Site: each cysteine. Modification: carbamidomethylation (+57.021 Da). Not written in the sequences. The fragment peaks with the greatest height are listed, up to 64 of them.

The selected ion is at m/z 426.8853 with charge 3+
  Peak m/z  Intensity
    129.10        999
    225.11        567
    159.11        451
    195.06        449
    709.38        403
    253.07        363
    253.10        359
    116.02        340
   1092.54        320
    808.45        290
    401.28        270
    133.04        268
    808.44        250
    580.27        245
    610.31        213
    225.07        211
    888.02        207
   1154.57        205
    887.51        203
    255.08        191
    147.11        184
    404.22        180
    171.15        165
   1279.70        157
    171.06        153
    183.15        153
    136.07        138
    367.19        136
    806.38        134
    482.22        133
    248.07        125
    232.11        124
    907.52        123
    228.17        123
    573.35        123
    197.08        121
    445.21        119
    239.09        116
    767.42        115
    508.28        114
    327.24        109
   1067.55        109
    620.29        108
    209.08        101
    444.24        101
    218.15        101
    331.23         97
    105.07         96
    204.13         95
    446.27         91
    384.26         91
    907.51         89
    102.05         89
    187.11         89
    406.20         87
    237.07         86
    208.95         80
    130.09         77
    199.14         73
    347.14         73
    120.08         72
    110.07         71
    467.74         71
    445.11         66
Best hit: SVGTKWDVSGSR
Estimated confidence: 90%
Modified residues: none; Elemental formula: C54H87N17O19; Mass error: -1.8 ppm; Bond coverage: 5 of 11; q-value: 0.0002; Protein: Bifunctional glutamate/proline--tRNA ligase (Eprs1, B9EIU1); Observed mass: 1277.634 Da; Stretches of unproven order: S1-V2, G3-T4, D7-V8, S9-R12
Fragment ions:
406.20: y4
620.29: y6 +DV
806.38: y7 +W
467.74: y8++ +K
1092.54: y10 +GT
187.11: b2 +SV
159.11: a2

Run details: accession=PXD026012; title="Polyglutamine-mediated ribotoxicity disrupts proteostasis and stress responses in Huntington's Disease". Species listed for the study: Homo sapiens and Mus musculus. The study asks how polyglutamine-expanded huntingtin disrupts translation, leading to ribosome pausing, collisions and eIF5A depletion in Huntington's disease models. Proteomics was done on isolated polysomes, including RNase-digested polysomes, and on detergent-resistant aggregate fractions from HD mouse brain and cultured cells. The sample: method: HCD, Orbitrap MS/MS peak list (MaxQuant). Enzyme used for proteolysis: trypsin. The software merged each recognised isotope cluster into one peak at charge 1.